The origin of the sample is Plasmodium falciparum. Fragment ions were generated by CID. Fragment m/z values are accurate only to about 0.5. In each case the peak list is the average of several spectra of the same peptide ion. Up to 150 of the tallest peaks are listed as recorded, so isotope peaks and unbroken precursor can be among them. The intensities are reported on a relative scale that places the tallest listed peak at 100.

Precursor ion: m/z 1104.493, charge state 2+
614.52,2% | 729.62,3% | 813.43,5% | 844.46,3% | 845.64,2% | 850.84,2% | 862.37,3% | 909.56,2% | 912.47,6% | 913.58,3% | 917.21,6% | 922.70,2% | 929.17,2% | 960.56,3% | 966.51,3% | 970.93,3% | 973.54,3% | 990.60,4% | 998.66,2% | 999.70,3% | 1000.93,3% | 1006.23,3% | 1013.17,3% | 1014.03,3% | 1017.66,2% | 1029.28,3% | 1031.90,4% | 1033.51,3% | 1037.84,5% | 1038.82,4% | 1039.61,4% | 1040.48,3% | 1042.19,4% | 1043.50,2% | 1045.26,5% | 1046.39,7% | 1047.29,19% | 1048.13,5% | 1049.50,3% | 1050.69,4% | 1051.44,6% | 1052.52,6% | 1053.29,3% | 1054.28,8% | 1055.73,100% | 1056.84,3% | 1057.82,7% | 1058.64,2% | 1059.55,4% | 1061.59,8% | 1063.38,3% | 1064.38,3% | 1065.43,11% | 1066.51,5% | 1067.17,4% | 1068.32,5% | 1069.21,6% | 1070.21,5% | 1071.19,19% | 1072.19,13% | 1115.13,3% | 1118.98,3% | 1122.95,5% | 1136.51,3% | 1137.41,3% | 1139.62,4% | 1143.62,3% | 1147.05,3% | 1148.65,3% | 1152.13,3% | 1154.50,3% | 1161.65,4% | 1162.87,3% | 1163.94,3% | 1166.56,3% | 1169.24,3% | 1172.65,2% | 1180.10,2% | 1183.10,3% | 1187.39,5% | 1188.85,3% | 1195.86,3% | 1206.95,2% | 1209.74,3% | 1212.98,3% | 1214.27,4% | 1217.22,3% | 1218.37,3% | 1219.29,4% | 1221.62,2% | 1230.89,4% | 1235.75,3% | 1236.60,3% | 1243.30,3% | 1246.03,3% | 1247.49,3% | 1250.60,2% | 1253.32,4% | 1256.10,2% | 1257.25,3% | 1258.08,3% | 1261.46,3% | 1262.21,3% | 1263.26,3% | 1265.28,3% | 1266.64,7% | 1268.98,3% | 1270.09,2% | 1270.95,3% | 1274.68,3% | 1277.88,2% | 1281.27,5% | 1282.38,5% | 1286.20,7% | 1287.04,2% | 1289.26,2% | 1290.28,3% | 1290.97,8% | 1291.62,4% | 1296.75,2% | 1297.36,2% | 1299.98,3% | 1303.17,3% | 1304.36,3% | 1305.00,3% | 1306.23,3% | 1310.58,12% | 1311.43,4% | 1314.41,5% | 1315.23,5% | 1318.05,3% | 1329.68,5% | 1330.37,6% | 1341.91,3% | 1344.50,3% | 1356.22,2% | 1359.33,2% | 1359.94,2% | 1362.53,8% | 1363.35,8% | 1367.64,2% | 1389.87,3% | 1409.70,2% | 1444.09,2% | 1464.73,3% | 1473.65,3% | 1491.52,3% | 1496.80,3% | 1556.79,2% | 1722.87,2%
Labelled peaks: 614.52 y5, 844.46 y7, 973.54 y8, 1047.29 y17 2+, 1143.62 y10-H3PO4, 1310.58 y11-H2O, 862.37 b7-H2O, 1266.64 b11-H3PO4, 1055.73 parent-H3PO4 2+, 1311.43 y11-H2O isotope
Proposed peptides:
#1 NYMDNLESST[Phospho]EDDIIIKK (toss-up, 50%)
#2 NYMDNLES[Phospho]STEDDIIIKK (toss-up, 40%)
#3 NYMDNLESS[Phospho]TEDDIIIKK (long shot, 10%)